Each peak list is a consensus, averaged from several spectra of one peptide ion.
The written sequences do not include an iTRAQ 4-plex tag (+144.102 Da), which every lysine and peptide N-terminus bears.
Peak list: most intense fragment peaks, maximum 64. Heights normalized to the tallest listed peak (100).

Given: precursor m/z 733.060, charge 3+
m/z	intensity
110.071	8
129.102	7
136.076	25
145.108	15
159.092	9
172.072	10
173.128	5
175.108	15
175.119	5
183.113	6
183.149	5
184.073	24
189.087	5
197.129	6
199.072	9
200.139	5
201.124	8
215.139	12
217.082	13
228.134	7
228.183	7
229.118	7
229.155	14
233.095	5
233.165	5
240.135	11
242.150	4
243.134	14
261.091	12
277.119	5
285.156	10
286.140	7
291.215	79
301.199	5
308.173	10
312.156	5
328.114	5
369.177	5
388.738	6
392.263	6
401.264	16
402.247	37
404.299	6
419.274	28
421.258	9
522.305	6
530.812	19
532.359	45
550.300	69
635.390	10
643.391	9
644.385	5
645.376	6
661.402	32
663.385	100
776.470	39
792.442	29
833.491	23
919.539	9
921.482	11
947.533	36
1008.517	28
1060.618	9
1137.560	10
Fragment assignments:
imm(Y): 136.076
tag ion: 145.108
int. GN: 172.072
int. ES-CO: 189.087
int. ES-H2O: 199.072
int. NL-CO: 200.139
int. LE-CO: 215.139
int. ES: 217.082
int. NL: 228.134
int. EM-CO: 233.095
int. LQ: 242.150
int. LE: 243.134
int. EM: 261.091
int. IGN: 285.156
y1: 291.215
b1: 308.173
y2-H2O: 401.264
y2-NH3: 402.247
y2: 419.274
b2: 421.258
a3: 522.305
y3: 532.359
b3: 550.300
a4: 635.390
y4-H2O: 643.391
y4-H2O M+1: 644.385
b4-H2O: 645.376
y4: 661.402
b4: 663.385
b5: 776.470
y5: 792.442
b6: 833.491
a7: 919.539
y6: 921.482
b7: 947.533
y7: 1008.517
b8: 1060.618
y8: 1137.560
Hits:
#1 YLELIGNLESEMELQK (0.99)
Modifications: only the fixed ones; Monoisotopic mass: 2196.1592 Da; Backbone bonds with an ion: 15 of 15

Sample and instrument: Sample: Plasmodium falciparum. Note that fragmentation was by HCD.